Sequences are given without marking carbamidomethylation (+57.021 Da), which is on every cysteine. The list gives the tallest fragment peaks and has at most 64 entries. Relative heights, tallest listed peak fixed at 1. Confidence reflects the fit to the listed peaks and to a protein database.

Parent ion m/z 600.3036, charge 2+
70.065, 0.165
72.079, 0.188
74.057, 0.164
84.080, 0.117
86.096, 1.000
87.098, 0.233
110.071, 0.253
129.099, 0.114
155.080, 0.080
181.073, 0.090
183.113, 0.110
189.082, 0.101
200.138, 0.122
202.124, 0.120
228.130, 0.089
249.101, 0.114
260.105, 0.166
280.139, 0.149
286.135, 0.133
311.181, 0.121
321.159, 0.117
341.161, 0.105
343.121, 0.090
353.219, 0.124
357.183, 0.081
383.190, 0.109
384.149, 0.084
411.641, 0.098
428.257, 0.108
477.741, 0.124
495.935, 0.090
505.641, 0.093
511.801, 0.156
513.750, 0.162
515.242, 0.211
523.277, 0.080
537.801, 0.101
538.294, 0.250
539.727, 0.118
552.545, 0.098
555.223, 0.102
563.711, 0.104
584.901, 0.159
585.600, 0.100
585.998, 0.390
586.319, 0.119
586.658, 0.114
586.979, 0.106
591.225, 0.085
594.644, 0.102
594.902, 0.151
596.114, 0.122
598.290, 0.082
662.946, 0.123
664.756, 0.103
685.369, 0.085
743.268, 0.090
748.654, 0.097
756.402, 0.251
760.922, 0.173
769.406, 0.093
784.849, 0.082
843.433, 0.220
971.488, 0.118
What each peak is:
86.096  imm. L/I
756.402  y(6)
538.294  y(4)
87.098  imm. L/I+i
843.433  y(7)
515.242  b(6)
72.079  imm. V
286.135  b(3)
477.741  y(9)-NH3^2
971.488  y(9)
321.159  y(2)-NH3
685.369  y(5)
357.183  b(4)
Proposed peptides:
#1 LDGASAFTVYR | 99%
Mods: none
Chemical formula: C54H82N14O17
Calculated monoisotopic mass: 1198.5982 Da
Mass error: -4.7 ppm
Share of listed intensity explained: 33%
Bonds covered: 6 of 10
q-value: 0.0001
Protein: ABC transporter permease (ugpE, I3R8K4)
Location: 218-228
Precursor neutral mass: 1198.593 Da
Stretches of unproven order: L1-D2, T8-R11

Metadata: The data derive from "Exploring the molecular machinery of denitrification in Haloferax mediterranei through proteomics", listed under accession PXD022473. Taxonomy: Haloferax mediterranei ATCC 33500. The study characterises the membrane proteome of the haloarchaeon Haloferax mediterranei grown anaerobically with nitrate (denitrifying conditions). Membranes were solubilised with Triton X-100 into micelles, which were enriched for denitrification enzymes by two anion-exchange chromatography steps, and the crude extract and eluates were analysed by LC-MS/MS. Conditions of this sample: strain: R-4 (ATCC 33500); material: membrane fraction (detergent micelles); genotype: wild type; treatment: anaerobic with 50 mM nitrate (denitrifying); time: 6 days anaerobic incubation; medium: 20% salt water with 0.5% yeast extract; extract: Triton X-100 solubilised membrane proteins; method: reversed-phase peptide LC, positive ESI QTOF, Auto MS/MS. Digested with trypsin. The experiment used CID for fragmentation.